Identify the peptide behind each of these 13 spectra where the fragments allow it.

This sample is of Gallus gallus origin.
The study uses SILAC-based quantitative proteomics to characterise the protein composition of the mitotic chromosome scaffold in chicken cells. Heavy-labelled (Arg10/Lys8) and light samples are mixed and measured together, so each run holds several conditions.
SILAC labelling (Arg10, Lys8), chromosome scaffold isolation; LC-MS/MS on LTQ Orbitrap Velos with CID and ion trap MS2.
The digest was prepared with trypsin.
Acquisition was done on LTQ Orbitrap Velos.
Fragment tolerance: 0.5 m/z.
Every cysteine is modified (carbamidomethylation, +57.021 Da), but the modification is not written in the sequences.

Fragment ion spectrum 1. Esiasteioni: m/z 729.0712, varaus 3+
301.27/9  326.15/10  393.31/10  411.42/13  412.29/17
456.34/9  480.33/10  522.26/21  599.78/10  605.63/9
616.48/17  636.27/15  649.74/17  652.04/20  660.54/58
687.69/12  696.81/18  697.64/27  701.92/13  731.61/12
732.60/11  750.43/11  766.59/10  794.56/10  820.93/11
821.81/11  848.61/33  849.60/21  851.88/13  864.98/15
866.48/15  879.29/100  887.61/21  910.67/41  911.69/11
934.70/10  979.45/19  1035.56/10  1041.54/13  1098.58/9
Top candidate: QTAQPVQLPPSQPPSSGPLKK - 0.60 or something unlisted - 0.40
Observed mass: 2184.192 Da
Peak assignments: b3 = 301.27, y13++ = 660.54, b8-H2O = 848.61, b8-H2O M+1 = 849.60, b8 = 866.48, y17++ = 879.29, y9 = 910.67, y9 M+1 = 911.69

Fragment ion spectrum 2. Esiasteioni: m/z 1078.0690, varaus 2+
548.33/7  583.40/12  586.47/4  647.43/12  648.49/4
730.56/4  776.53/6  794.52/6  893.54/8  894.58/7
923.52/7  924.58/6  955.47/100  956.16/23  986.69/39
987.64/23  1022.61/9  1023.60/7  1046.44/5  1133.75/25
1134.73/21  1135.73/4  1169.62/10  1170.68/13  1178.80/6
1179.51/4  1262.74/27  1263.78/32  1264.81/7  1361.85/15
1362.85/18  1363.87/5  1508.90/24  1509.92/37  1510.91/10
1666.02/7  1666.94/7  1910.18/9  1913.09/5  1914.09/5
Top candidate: VM(ox)PFGVFVEFPFGVTGLAPK - 0.90
Mods: oxidation on M2
Molecular formula: C106H155N21O25S
Theoretical neutral mass: 2154.1224 Da
Explained intensity: 60%
Cleavages seen: 8 of 19
Observed mass: 2154.123 Da
Peak assignments: b5 = 548.33, y6 = 586.47, b6 = 647.43, b6 M+1 = 648.49, b7-H2O = 776.53, b7 = 794.52, b8 = 893.54, y18++ = 955.47, y10 = 986.69, y10 M+1 = 987.64, b9 = 1022.61, b9 M+1 = 1023.60, y11 = 1133.75, y11 M+1 = 1134.73, b10 = 1169.62, y12 = 1262.74, y13 = 1361.85, y14 = 1508.90

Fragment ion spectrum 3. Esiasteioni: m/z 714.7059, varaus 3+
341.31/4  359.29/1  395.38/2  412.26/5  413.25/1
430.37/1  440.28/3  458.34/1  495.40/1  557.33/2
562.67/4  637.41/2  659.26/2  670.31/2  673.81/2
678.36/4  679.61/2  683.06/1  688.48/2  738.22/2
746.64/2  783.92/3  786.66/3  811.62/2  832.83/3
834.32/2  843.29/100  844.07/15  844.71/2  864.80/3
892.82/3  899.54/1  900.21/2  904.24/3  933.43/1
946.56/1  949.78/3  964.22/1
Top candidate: EDNVPLETVASSLKENQLR - 0.90
Mods: none
Molecular formula: C90H152N26O34
Theoretical neutral mass: 2141.0964 Da
Explained intensity: 58%
Cleavages seen: 4 of 18
Observed mass: 2141.096 Da
Peak assignments: b4-H2O = 440.28, b13++ = 678.36, y15++ = 843.29, y16++ = 892.82, y17++ = 949.78

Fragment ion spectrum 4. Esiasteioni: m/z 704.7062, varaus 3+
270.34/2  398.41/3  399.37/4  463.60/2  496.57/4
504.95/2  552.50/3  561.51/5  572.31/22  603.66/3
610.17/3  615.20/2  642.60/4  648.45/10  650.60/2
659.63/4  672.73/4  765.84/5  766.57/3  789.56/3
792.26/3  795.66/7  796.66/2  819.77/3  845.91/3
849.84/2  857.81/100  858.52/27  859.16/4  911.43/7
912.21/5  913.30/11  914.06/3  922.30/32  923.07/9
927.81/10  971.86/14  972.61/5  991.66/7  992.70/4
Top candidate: GLVEPCGFEVVPIEDPVKK - 0.90
Mods: only the fixed ones
Molecular formula: C96H154N22O29S
Theoretical neutral mass: 2111.0973 Da
Explained intensity: 56%
Cleavages seen: 3 of 18
Observed mass: 2111.097 Da
Peak assignments: b3 = 270.34, b4 = 399.37, y15+++ = 572.31, y17+++ = 648.45, y15++ = 857.81, y16-H2O++ or y16-NH3++ = 913.30, y16++ = 922.30, y17++ = 971.86

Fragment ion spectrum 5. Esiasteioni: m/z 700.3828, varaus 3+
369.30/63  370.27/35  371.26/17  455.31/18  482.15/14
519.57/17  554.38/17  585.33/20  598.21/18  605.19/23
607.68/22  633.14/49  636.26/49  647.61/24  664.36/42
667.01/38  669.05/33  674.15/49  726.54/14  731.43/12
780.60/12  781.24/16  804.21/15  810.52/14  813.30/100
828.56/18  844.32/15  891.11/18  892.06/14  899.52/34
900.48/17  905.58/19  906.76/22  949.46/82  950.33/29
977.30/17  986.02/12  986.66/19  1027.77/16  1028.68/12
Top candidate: TTSGKPEQKDKAEPVAITAK - 0.90
Mods: none
Molecular formula: C90H155N25O32
Theoretical neutral mass: 2098.1270 Da
Explained intensity: 48%
Cleavages seen: 9 of 19
Observed mass: 2098.127 Da
Peak assignments: b6-H2O = 554.38, y6-NH3 or y16+++ = 585.33, y18+++ = 633.14, b12++ or y12++ = 636.26, y19+++ = 667.01, y8-H2O = 810.52, y15++ = 813.30, y8 = 828.56, b17++ = 891.11, y9 = 899.52, y9 M+1 = 900.48, y17++ = 905.58, y18++ = 949.46, b19++ = 977.30, y10 = 1027.77, y10 M+1 = 1028.68

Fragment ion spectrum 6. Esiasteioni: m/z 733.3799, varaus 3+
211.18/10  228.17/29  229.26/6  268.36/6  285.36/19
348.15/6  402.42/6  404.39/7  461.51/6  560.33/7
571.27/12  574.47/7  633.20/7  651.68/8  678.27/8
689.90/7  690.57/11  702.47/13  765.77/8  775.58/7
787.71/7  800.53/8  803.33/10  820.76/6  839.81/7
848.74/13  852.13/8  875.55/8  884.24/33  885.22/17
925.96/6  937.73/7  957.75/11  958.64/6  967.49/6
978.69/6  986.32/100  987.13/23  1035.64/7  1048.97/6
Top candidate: NLGFAM(ox)GIEFREGSLVINSK - 0.90
Mods: oxidation on M6
Molecular formula: C97H156N26O30S
Theoretical neutral mass: 2197.1201 Da
Explained intensity: 52%
Cleavages seen: 6 of 19
Observed mass: 2197.118 Da
Peak assignments: b2-NH3 = 211.18, b2 = 228.17, b3 = 285.36, y3 = 348.15, y5 = 560.33, y8-NH3 = 800.53, b8-NH3 = 803.33, y15++ = 848.74, y16++ = 884.24, b17++ = 925.96, y17++ = 957.75, y18++ = 986.32

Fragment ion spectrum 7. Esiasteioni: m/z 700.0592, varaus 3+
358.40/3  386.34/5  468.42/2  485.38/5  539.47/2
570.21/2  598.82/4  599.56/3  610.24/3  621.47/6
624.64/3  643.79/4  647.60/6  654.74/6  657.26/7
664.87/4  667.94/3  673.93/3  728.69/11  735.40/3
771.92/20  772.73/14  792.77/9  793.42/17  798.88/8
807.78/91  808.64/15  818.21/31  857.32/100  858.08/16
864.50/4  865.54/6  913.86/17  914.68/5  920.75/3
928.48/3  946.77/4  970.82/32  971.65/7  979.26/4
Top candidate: SANLVASTLGAILNQLRDNK - 0.90
Mods: none
Molecular formula: C89H156N28O30
Theoretical neutral mass: 2097.1542 Da
Explained intensity: 59%
Cleavages seen: 7 of 19
Observed mass: 2097.156 Da
Peak assignments: b4 = 386.34, b5-NH3 = 468.42, b5 = 485.38, y11++ = 621.47, y13++ = 728.69, y14++ = 771.92, y15++ = 807.78, y16++ = 857.32, y17++ = 913.86, y18++ = 970.82

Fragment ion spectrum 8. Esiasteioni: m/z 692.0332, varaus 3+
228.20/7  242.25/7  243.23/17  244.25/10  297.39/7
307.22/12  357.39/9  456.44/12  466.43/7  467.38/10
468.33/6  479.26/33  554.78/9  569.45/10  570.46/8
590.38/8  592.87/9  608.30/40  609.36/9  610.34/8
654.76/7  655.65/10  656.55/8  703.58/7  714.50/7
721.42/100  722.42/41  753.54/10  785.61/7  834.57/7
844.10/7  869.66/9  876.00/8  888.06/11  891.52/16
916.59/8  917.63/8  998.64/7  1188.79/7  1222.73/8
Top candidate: VKEVLNSVEANGILETACK - 0.99
Mods: only the fixed ones
Molecular formula: C88H152N24O31S
Theoretical neutral mass: 2073.0776 Da
Explained intensity: 64%
Cleavages seen: 12 of 18
Observed mass: 2073.078 Da
Peak assignments: b2 = 228.20, y2 = 307.22, b3 = 357.39, b4 = 456.44, y4 = 479.26, b5 = 569.45, y5-H2O = 590.38, y5 = 608.30, y5 M+1 = 609.36, y6 = 721.42, y6 M+1 = 722.42, y14++ = 753.54, y7 = 834.57, b8 = 869.66, y8 = 891.52, b9 = 998.64, b12-H2O = 1222.73

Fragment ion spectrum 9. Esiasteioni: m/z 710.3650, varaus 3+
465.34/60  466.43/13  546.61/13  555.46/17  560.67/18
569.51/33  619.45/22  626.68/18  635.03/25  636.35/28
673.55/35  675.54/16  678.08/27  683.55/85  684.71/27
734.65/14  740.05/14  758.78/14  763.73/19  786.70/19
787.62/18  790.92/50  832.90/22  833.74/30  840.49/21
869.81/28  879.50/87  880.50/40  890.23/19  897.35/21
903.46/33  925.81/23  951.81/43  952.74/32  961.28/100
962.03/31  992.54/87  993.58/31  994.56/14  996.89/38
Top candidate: HAAANPGKYNILGTNTIMDK - 0.90
Mods: none
Molecular formula: C92H149N27O29S
Theoretical neutral mass: 2128.0735 Da
Explained intensity: 45%
Cleavages seen: 7 of 19
Observed mass: 2128.073 Da
Peak assignments: b5 = 465.34, b5 M+1 = 466.43, b11++ = 569.51, b7 = 619.45, y15++ = 832.90, y8 = 879.50, y8 M+1 = 880.50, y16++ = 890.23, y17++ or b18-H2O++ = 925.81, y18++ = 961.28, y9 = 992.54, y9 M+1 = 993.58, y19++ = 996.89

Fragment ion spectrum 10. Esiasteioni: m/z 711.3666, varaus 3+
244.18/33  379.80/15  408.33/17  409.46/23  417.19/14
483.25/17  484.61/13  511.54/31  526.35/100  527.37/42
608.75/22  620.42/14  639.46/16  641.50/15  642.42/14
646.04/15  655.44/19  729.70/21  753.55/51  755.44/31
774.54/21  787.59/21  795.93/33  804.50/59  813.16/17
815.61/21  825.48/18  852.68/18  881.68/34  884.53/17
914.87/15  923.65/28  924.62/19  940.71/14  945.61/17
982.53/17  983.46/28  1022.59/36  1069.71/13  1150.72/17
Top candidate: SQHTGNAQVVQTQNLPNAPK - 0.99
Mods: none
Molecular formula: C89H146N30O31
Theoretical neutral mass: 2131.0770 Da
Explained intensity: 47%
Cleavages seen: 9 of 19
Observed mass: 2131.078 Da
Peak assignments: y2 = 244.18, b5 or b10++ = 511.54, y5 = 526.35, y5 M+1 = 527.37, y6 = 639.46, y12-H2O++ = 646.04, y7 = 753.55, b16++ = 852.68, y8 = 881.68, b9 = 923.65, b9 M+1 = 924.62, y9 = 982.53, b10 = 1022.59, b11 = 1150.72

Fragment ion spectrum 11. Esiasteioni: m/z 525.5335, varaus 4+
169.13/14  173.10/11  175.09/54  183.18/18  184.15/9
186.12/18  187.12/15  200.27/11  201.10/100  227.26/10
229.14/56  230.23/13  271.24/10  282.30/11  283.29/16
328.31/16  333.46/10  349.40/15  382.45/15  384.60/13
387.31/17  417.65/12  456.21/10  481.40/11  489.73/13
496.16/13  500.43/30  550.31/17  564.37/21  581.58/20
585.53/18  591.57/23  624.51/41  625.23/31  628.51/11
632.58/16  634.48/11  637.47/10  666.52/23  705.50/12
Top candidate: GKYGQFSGLNPAGRPVTPPR - 0.90
Mods: none
Molecular formula: C94H147N29O26
Theoretical neutral mass: 2098.1072 Da
Explained intensity: 18%
Cleavages seen: 4 of 19
Observed mass: 2098.105 Da
Peak assignments: b2-NH3 = 169.13, y1 = 175.09, b2 = 186.12, b3 = 349.40, y11++ = 581.58, y6 or y13++ = 666.52

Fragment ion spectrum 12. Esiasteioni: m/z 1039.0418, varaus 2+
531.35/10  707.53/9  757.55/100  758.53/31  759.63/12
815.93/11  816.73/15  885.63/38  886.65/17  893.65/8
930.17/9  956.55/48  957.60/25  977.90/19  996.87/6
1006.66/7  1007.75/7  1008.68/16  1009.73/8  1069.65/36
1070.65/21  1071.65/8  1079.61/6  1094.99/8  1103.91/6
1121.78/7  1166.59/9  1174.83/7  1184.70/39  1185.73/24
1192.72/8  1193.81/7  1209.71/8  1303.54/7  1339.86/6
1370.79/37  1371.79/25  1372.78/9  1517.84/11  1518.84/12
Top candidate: AFLDLFWDIAKPEQEVR - 0.99
Mods: none
Molecular formula: C98H145N23O27
Theoretical neutral mass: 2076.0680 Da
Explained intensity: 81%
Cleavages seen: 10 of 16
Observed mass: 2076.069 Da
Peak assignments: y4 = 531.35, b6 = 707.53, y6 = 757.55, y6 M+1 = 758.53, y13++ = 815.93, y7 = 885.63, y7 M+1 = 886.65, b7 = 893.65, y15++ = 930.17, y8 = 956.55, y8 M+1 = 957.60, b8 = 1008.68, b8 M+1 = 1009.73, y9 = 1069.65, y9 M+1 = 1070.65, b9 = 1121.78, b10-H2O = 1174.83, y10 = 1184.70, y10 M+1 = 1185.73, b10 = 1192.72, b10 M+1 = 1193.81, y11 = 1370.79, y11 M+1 = 1371.79, y12 = 1517.84, a13 = 1518.84

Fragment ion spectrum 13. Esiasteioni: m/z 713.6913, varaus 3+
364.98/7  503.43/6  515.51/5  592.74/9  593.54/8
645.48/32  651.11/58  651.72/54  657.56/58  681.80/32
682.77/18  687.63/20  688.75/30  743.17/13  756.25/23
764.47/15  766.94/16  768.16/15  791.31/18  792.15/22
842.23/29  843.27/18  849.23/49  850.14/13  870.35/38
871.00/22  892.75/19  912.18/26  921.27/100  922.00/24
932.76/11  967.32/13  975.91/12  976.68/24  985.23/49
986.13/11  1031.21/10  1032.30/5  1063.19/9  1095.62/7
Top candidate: AVQGTTATSTAATETMENVKK - 0.90
Mods: none
Molecular formula: C87H151N25O35S
Theoretical neutral mass: 2138.0525 Da
Explained intensity: 38%
Cleavages seen: 8 of 20
Observed mass: 2138.052 Da
Peak assignments: b15-H2O++ = 687.63, y14++ = 756.25, y15++ = 791.31, y16++ = 842.23, y7 = 849.23, y7 M+1 = 850.14, y17++ = 892.75, y18-H2O++ = 912.18, y18++ = 921.27, b19++ = 932.76, y19++ = 985.23